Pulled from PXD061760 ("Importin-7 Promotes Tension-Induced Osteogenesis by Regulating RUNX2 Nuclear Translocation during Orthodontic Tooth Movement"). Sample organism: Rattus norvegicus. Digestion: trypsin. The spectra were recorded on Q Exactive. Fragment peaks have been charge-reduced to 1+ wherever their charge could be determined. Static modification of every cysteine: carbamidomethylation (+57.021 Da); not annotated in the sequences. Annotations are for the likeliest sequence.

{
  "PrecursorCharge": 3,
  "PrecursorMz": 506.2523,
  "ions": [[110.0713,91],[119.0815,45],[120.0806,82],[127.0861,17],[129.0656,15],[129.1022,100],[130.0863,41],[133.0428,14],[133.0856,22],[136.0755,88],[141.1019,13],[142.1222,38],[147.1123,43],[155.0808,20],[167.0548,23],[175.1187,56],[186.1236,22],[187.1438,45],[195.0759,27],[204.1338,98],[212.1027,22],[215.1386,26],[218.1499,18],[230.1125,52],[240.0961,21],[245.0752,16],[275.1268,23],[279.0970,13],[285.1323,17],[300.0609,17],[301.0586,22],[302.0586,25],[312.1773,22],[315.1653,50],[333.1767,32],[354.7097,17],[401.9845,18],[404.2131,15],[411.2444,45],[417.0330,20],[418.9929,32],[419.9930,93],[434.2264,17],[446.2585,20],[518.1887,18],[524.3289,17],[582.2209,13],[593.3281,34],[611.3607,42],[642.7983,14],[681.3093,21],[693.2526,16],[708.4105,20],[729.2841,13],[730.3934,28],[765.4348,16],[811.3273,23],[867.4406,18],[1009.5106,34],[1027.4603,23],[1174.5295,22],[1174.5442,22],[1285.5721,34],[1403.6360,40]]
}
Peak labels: 129.1022 [y1-H2O] | 204.1338 [y2] | 110.0713 [imm. H] | 120.0806 [imm. F] | 315.1653 [y3-H2O] | 187.1438 [a2] | 147.1123 [y1] | 130.0863 [y1-NH3] | 593.3281 [y5] | 1285.5721 [y10-NH3] | 333.1767 [y3] | 730.3934 [y6] | 215.1386 [b2] | 1174.5442 [y9] | 186.1236 [y2-H2O] | 446.2585 [y4] | 867.4406 [y7] | 434.2264 [y7 2+] | 133.0428 [imm. C(cam)] | 642.7983 [y10-H2O 2+] | 582.2209 [internal FCHH]
Interpretation: ITQFCHHFLEGK
ID confidence: firm, 99%
Modified residues: only the fixed ones | Precursor mass error: +3.8 ppm | Intensity explained: 42% | Measured neutral mass: 1515.735 Da | Order not fixed by the main ion series: I1-T2, F4-C5